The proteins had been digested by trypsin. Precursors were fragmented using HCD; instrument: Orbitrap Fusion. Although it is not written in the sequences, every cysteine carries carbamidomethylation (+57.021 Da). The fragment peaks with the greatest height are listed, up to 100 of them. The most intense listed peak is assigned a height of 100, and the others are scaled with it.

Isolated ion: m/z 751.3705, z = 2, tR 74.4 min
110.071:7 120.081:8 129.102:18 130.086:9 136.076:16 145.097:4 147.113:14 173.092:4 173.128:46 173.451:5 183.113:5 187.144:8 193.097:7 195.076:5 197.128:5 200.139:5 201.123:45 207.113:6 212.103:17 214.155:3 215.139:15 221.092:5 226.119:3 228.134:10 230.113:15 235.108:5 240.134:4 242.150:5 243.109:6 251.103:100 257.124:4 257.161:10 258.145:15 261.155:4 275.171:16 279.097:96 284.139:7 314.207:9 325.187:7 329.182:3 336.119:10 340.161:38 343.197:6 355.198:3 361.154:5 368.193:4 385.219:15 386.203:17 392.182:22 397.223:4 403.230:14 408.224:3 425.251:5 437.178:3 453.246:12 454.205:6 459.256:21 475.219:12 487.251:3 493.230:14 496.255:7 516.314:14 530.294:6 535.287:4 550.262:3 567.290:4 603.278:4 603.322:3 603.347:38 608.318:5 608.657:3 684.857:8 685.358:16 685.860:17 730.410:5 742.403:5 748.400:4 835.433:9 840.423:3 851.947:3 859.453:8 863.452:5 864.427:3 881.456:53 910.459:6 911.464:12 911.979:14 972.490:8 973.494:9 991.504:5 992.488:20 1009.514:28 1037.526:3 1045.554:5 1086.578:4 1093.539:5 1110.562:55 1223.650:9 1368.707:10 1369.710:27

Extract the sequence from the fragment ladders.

The precursor at m/z 751.3705 with charge 2+ has a neutral mass of 1500.726 Da.

y series, C-terminal end first, starting from the mass of water plus a proton (19.018):
y1 147.113: +128.095 = K
y2 275.171: +128.058 = Q
y3 403.230: +128.059 = Q
y4 516.314: +113.084 = L/I
y5 603.347: +87.033 = S
y7 881.456: +278.109 = a gap that could be D + Y, or F + M
y8 1009.514: +128.058 = Q
y9 1110.562: +101.048 = T
y10 1223.650: +113.088 = L/I
From the end of the y ladder to the whole peptide (MH+): 278.08 = a gap that could be D + Y, or M + M(+15.99)

For the b series, read from the N-terminus and start from a proton (1.007):
b2 279.097: +278.090 = a gap that could be D + Y, or F + M, or M + M(+15.99)
b3 392.182: +113.085 = L/I
b4 493.230: +101.048 = T

The steps fix [278.090]LTQ[278.109]SLQQK, where a mass stands for residues that they leave open. L is written for L/I.

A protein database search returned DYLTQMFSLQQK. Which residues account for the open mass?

278.090: DY, 278.090 by calculation
278.109: MF, 278.109 by calculation
Total: 1500.728 Da calculated, 1500.726 Da from the precursor.

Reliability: 99%
Matched peaks: [(147.113, "y1 +K"), (275.171, "y2 +Q"), (403.230, "y3 +Q"), (516.314, "y4 +L"), (603.347, "y5 +S"), (881.456, "y7 +MF"), (1009.514, "y8 +Q"), (1110.562, "y9 +T"), (1223.650, "y10 +L"), (279.097, "b2 +DY"), (392.182, "b3 +L"), (493.230, "b4 +T"), (129.102, "y1-18"), (130.086, "y1-17"), (257.161, "y2-18"), (258.145, "y2-17"), (385.219, "y3-18"), (386.203, "y3-17"), (863.452, "y7-18"), (864.427, "y7-17"), (991.504, "y8-18"), (992.488, "y8-17"), (496.255, "y8-18(2+)"), (1093.539, "y9-17"), (603.322, "y10-18(2+)"), (1368.707, "y11-18"), (684.857, "y11-18(2+)"), (475.219, "b4-18"), (603.278, "b5-18"), (251.103, "a2"), (187.144, "int LT-28"), (197.128, "int LT-18"), (207.113, "int FS-28"), (212.103, "int TQ-18"), (214.155, "int LQ-28"), (215.139, "int LT"), (230.113, "int TQ"), (235.108, "int FS"), (242.150, "int LQ"), (257.124, "int QQ"), (325.187, "int LTQ-18"), (329.182, "int SLQ"), (343.197, "int LTQ"), (361.154, "int TQM"), (120.081, "imm. F"), (136.076, "imm. Y")]
Probable co-eluting peptide: SLINPNQIPWLHSAFAPSQK [z=3] - b2 201.123, b3 314.207, y4 459.256, y5 530.294, y7 748.400, y8 835.433, y9 972.490